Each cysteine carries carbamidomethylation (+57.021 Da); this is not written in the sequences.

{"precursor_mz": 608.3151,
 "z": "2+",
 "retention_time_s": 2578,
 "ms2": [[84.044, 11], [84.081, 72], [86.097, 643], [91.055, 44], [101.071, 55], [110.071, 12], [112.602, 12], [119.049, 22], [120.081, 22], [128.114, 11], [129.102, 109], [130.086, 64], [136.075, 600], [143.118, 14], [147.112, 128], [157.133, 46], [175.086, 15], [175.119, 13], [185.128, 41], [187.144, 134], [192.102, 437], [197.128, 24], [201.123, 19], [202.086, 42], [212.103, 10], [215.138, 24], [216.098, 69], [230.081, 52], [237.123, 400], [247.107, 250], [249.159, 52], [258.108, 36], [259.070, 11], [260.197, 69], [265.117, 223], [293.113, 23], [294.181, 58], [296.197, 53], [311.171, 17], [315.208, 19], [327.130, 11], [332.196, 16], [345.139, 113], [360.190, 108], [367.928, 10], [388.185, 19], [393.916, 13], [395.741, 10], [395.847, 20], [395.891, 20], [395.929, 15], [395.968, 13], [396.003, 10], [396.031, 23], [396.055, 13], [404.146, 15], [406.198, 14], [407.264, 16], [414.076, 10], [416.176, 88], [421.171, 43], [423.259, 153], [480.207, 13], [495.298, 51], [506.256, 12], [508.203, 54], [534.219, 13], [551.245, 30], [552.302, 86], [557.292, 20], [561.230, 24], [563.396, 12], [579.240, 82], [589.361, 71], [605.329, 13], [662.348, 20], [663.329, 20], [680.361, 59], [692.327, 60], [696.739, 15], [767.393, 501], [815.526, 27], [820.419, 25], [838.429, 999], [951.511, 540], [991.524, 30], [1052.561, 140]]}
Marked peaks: 147.112 (y1); 260.197 (y2); 423.259 (y3); 552.302 (y4); 680.361 (y5); 767.393 (y6); 838.429 (y7); 951.511 (y8); 1052.561 (y9); 265.117 (b2); 129.102 (y1-18); 130.086 (y1-17); 662.348 (y5-18); 663.329 (y5-17); 820.419 (y7-18); 247.107 (b2-18); 360.190 (b3-18); 237.123 (a2); 157.133 (internal IA-28); 185.128 (internal IA); 187.144 (internal TI-28); 197.128 (internal TI-18); 215.138 (internal TI); 216.098 (internal SQ); 258.108 (internal QE); 293.113 (internal EY); 327.130 (internal SQE-18); 345.139 (internal SQE); 388.185 (internal EYL-18); 406.198 (internal EYL); 416.176 (internal ASQE); 421.171 (internal QEY); 508.203 (internal SQEY); 84.044 (immonium E-18); 84.081 (immonium K-17); 86.097 (immonium L/I); 101.071 (immonium Q); 136.075 (immonium Y)
Ranked matches:
- YTIASQEYLK | 0.99
Mods: none
Mass error: -2.2 ppm
Bonds covered: 9 of 9
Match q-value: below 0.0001
Measured neutral mass: 1214.616 Da
Order not shown by the fragments: none

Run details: The sample originates from Schistosoma mansoni. Conditions of this sample: material: esophageal fragment of adult worm; time: adult, 45 days after mouse infection. Enzyme: trypsin. Data were collected on Q Exactive HF.